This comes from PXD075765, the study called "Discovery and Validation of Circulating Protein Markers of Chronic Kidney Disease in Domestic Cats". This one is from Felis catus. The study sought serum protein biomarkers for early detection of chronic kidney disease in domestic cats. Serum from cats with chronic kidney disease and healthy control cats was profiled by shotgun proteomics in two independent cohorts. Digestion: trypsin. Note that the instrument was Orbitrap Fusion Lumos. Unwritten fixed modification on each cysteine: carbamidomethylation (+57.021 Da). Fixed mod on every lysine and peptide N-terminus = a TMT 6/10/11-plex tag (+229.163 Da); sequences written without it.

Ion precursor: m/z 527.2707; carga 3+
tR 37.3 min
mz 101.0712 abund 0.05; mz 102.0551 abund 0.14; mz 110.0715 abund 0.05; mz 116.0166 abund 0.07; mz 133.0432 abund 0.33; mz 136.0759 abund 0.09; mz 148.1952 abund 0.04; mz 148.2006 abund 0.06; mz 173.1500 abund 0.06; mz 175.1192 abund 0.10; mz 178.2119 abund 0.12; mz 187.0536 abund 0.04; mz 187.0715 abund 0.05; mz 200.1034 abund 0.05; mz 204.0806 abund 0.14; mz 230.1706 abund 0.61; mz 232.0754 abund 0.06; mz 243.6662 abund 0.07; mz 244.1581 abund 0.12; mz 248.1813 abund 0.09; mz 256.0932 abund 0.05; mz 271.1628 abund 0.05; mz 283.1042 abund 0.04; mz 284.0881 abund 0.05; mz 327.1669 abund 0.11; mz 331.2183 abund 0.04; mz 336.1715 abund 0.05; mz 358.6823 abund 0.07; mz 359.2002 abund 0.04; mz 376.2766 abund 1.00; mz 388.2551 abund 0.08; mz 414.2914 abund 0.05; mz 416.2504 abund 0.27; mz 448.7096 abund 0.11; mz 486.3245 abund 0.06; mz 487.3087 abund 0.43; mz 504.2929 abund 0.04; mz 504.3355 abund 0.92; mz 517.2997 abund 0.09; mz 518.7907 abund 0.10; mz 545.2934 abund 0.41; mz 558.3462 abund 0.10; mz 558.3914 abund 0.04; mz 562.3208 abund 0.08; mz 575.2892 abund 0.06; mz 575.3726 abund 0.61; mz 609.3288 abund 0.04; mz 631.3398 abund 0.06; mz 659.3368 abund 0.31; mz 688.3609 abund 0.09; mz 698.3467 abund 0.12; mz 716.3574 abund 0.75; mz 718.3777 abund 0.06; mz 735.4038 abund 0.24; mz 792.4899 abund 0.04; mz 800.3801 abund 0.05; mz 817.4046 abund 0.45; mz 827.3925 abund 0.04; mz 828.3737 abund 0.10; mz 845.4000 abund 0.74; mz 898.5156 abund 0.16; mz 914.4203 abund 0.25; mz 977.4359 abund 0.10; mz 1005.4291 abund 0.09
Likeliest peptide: WENGECAQK
Est. probability: 99%
Modified residues: only the fixed ones
Calculated mass: 1578.7866 Da
Bonds covered: 8 of 8
Protein: Beta-lactoglobulin (LGB, P02754)
Residues: 77-85
Order taken from the database: none
What each peak is:
m/z 376.2766: y1
m/z 504.3355: y2
m/z 575.3726: y3
m/z 735.4038: y4
m/z 416.2504: b1
m/z 545.2934: b2
m/z 659.3368: b3
m/z 716.3574: b4
m/z 845.4000: b5
m/z 1005.4291: b6
m/z 486.3245: y2-H2O
m/z 487.3087: y2-NH3
m/z 244.1581: y2-NH3(2+)
m/z 558.3462: y3-NH3
m/z 718.3777: y4-NH3
m/z 698.3467: b4-H2O
m/z 827.3925: b5-H2O
m/z 828.3737: b5-NH3
m/z 388.2551: a1
m/z 517.2997: a2
m/z 631.3398: a3
m/z 688.3609: a4
m/z 817.4046: a5
m/z 977.4359: a6
m/z 187.0715: internal GE
m/z 200.1034: internal AQ
m/z 204.0806: internal CA-CO
m/z 232.0754: internal CA
m/z 101.0712: immonium Q
m/z 102.0551: immonium E
m/z 133.0432: immonium C(cam)
m/z 230.1706: tag ion